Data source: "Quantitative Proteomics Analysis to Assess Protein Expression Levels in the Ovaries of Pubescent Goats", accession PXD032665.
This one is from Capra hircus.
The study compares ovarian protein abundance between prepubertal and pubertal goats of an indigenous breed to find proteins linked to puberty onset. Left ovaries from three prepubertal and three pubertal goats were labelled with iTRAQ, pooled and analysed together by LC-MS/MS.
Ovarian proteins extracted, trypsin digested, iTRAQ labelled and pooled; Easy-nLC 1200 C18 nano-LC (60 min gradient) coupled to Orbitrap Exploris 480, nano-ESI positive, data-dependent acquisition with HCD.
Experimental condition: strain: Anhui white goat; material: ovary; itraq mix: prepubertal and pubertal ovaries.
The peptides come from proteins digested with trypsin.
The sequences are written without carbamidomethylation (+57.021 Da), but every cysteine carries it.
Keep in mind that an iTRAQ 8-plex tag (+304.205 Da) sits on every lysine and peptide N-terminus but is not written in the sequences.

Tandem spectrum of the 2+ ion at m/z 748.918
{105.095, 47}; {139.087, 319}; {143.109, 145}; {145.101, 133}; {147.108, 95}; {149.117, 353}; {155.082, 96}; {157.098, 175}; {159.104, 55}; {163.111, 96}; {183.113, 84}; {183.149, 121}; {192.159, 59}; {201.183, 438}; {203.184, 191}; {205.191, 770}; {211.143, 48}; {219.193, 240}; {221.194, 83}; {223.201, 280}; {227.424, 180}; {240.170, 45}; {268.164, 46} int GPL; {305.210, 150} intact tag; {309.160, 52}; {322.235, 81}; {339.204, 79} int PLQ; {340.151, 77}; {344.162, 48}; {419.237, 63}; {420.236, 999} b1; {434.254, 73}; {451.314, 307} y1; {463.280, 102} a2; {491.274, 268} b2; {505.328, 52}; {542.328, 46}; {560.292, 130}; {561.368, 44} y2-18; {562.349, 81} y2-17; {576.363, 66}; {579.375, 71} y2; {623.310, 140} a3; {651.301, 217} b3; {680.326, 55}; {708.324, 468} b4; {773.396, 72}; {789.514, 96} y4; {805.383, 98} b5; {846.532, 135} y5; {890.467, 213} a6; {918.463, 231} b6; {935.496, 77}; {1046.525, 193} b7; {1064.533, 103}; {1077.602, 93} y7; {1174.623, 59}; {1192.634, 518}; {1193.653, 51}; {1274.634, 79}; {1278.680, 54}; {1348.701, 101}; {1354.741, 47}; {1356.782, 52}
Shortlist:
- DACGPLQK (confidence 0.99)
PTMs: only the fixed ones
Chemical formula: C50[13C]14H109N17[15N]2O19S
Monoisotopic mass: 1495.8278 Da
Explained intensity: 40%
Bond coverage: 7 of 7
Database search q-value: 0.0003
Precursor neutral mass: 1495.821 Da